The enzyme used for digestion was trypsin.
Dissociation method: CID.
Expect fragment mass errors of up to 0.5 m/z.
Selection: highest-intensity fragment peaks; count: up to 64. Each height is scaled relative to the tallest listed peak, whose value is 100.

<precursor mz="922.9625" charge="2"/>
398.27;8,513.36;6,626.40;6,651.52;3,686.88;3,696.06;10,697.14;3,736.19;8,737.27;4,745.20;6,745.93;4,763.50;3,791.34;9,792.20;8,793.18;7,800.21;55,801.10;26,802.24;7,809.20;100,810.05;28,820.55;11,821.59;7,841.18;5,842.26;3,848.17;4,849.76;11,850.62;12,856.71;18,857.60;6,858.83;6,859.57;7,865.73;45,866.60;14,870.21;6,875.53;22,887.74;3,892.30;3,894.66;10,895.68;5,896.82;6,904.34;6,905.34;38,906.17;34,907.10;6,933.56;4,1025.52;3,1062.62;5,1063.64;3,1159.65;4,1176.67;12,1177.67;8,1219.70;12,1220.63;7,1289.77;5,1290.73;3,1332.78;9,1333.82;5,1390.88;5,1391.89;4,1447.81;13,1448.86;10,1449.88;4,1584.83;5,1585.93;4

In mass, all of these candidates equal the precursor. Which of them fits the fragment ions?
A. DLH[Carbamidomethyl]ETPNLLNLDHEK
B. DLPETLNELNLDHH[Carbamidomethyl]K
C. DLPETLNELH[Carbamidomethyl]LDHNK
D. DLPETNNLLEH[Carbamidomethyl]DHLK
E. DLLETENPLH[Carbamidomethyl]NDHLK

C: DLPETLNELH[Carbamidomethyl]LDHNK.

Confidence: 0.90
Explained peaks:
| m/z | ion |
|---|---|
| 398.27 | y3 |
| 513.36 | y4 |
| 626.40 | y5 |
| 651.52 | b6-H2O |
| 696.06 | y11²⁺ |
| 800.21 | y13-H2O²⁺ |
| 809.20 | y13²⁺ |
| 820.55 | y6 |
| 821.59 | y6+i |
| 856.71 | y14-H2O²⁺ |
| 865.73 | y14²⁺ |
| 933.56 | y7 |
| 1025.52 | b9 |
| 1062.62 | y8 |
| 1063.64 | y8+i |
| 1159.65 | y9-NH3 |
| 1176.67 | y9 |
| 1177.67 | y9+i |
| 1219.70 | b10 |
| 1220.63 | b10+i |
| 1289.77 | y10 |
| 1290.73 | y10+i |
| 1332.78 | b11 |
| 1333.82 | b11+i |
| 1390.88 | y11 |
| 1391.89 | y11+i |
| 1447.81 | b12 |
| 1448.86 | b12+i |
| 1584.83 | b13 |
| 1585.93 | b13+i |